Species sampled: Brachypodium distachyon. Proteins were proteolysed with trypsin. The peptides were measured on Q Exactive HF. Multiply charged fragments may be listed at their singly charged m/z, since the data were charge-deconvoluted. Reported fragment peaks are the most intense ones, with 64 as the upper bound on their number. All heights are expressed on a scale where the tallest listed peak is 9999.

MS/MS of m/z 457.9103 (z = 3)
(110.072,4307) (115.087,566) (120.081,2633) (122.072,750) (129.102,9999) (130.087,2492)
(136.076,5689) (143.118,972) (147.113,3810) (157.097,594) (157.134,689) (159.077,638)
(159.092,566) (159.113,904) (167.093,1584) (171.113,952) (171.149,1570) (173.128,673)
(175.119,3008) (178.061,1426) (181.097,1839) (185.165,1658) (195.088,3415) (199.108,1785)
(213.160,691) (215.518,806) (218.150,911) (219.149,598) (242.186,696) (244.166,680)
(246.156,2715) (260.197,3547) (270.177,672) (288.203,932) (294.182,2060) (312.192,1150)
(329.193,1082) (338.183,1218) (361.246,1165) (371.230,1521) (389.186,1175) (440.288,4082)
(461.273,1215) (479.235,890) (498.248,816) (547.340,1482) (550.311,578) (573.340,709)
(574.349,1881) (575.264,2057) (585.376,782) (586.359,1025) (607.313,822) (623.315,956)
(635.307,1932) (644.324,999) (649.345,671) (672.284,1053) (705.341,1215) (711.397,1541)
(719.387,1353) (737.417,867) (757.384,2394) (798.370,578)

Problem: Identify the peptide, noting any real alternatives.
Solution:
1. GHFVGHYLTAAAK (near certain, 99%)

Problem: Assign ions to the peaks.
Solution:
* 147.113 = y1
* 218.150 = y2
* 461.273 = y5
* 574.349 = y6
* 737.417 = y7
* 195.088 = b2
* 498.248 = b5
* 635.307 = b6
* 798.370 = b7
* 129.102 = y1-18
* 130.087 = y1-17
* 649.345 = y12-17^2
* 167.093 = a2
* 607.313 = a6
* 110.072 = imm(H)
* 120.081 = imm(F)
* 136.076 = imm(Y)

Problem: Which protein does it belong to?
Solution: Alpha-L-arabinofuranosidase B arabinose-binding domain-containing protein (LOC100841742, I1HYB6), residues 197 to 209.

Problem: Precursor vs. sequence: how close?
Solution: The mass error is -0.3 ppm, as the calculated m/z is 457.9104.

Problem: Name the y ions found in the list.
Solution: y1, y2, y5, y6 and y7.

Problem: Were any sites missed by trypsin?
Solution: None present.